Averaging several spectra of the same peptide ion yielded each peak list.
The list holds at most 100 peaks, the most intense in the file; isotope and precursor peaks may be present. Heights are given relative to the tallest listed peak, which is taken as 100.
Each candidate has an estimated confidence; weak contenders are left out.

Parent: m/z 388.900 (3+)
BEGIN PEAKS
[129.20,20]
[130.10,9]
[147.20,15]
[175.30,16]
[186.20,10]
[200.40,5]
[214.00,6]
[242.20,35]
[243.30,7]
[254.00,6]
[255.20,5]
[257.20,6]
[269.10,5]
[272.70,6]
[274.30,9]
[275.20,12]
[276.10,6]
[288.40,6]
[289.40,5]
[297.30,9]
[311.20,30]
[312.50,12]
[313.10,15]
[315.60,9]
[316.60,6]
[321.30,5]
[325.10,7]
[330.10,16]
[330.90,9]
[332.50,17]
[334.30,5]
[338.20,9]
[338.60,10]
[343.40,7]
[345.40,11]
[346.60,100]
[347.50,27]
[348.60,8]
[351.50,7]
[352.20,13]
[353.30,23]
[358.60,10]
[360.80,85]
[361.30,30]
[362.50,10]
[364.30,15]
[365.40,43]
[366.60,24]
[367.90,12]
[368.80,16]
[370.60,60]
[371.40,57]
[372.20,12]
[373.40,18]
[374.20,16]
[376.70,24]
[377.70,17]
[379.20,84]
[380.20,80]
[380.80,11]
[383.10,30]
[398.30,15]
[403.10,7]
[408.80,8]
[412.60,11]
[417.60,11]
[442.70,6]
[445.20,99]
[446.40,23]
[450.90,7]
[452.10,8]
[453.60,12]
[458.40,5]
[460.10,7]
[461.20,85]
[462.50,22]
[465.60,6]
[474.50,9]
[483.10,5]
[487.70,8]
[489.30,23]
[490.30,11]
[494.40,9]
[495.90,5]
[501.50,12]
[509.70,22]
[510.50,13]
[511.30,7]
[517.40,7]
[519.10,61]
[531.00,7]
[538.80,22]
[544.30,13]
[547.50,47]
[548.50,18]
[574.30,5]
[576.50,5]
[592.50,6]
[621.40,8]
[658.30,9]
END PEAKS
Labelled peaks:
129.20: b2 or y1-H2O
147.20: y1
242.20: b3
311.20: b6 2+
330.10: y6 2+
346.60: y9 3+
360.80: b7 2+
365.40: y10 3+
383.10: precursor-H2O 3+
398.30: y7 2+
417.60: b8 2+
445.20: y4
446.40: y4 isotope
462.50: y8 2+
474.50: b9 2+
519.10: y9 2+
544.30: y5
547.50: y10 2+
621.40: b6
Candidates: {"AGIKHNVLNAK": "99%"}
PTMs: none | Intensity explained: 37% | Bond coverage: 10 of 10

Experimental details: Sample species: Escherichia coli. Method used for fragmentation: CID. The fragment scans are low resolution (about ±0.5 m/z).